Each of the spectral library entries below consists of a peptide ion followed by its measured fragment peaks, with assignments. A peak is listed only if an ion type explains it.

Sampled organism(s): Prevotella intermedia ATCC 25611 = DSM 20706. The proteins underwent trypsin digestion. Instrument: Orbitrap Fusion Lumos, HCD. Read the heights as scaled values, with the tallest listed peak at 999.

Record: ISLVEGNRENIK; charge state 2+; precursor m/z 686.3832
129.102=302 "y(1)-H2O"
130.086=134 "y(1)-NH3"
147.113=374 "y(1)"
173.128=182 "a(2)"
183.113=57 "b(2)-H2O"
201.123=425 "b(2)"
260.197=67 "y(2)"
296.197=639 "b(3)-H2O"
300.192=93 "int. SLV"
314.208=190 "b(3)"
374.240=82 "y(3)"
385.281=120 "a(4)"
413.276=38 "b(4)"
429.234=67 "int. SLVE"
480.248=66 "y(8)++"
480.751=72 "y(8)++ M+1"
529.784=270 "y(9)++"
556.788=40 "b(10)++"
577.815=55 "y(10)-NH3++"
586.323=327 "y(10)++"
629.842=688 "y(11)++"
659.388=45 "y(5)"
677.378=99 "parent-H2O++"
677.875=138 "parent-NH3++"
773.423=79 "y(6)"
813.419=135 "y(7)-NH3"
830.448=636 "y(7)"
941.479=132 "y(8)-H2O"
942.469=219 "y(8)-NH3"
959.491=999 "y(8)"
998.528=72 "b(9)"
1058.560=571 "y(9)"
1084.575=62 "a(10)"
1112.570=323 "b(10)"
1171.641=234 "y(10)"
1197.658=168 "a(11)"
1225.652=162 "b(11)"
1258.675=196 "y(11)"
Probability correct: 0.99

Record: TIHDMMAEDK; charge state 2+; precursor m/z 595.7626
86.096=19 "immonium L/I"
102.055=13 "immonium E"
110.071=223 "immonium H"
129.102=117 "y(1)-H2O"
130.086=63 "y(1)-NH3"
147.113=135 "y(1)"
187.144=502 "a(2)"
215.139=44 "b(2)"
244.129=26 "y(2)-H2O"
245.113=17 "y(2)-NH3"
247.075=14 "int. DM"
251.150=21 "int. IH"
253.093=145 "int. HD"
262.140=252 "y(2)"
334.188=38 "b(3)-H2O"
352.198=122 "b(3)"
366.177=10 "int. IHD"
373.172=40 "y(3)-H2O"
378.116=29 "int. DMM"
384.134=49 "int. HDM"
391.182=41 "y(3)"
447.155=21 "int. MAED"
449.152=19 "int. DMMA"
462.220=73 "y(4)"
467.225=59 "b(4)"
479.692=32 "y(8)-H2O++"
488.697=999 "y(8)++"
515.175=54 "int. HDMM"
545.240=47 "y(9)++"
586.756=21 "parent-H2O++"
593.260=69 "y(5)"
598.266=56 "b(5)"
724.300=168 "y(6)"
729.306=36 "b(6)"
800.345=37 "b(7)"
821.317=12 "y(7)-H2O"
839.327=373 "y(7)"
929.387=28 "b(8)"
958.377=27 "y(8)-H2O"
976.386=336 "y(8)"
1044.412=18 "b(9)"
Probability correct: 0.99

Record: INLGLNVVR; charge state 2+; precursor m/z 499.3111
86.096=999 "immonium L/I"
171.113=50 "int. LG"
175.119=107 "y(1)"
200.139=141 "a(2)"
211.107=92 "b(2)-NH3"
228.134=431 "b(2)"
274.189=42 "y(2)"
487.300=147 "y(4)"
600.383=149 "y(5)"
657.405=660 "y(6)"
770.489=533 "y(7)"
867.506=120 "y(8)-NH3"
884.531=275 "y(8)"
Probability correct: 0.99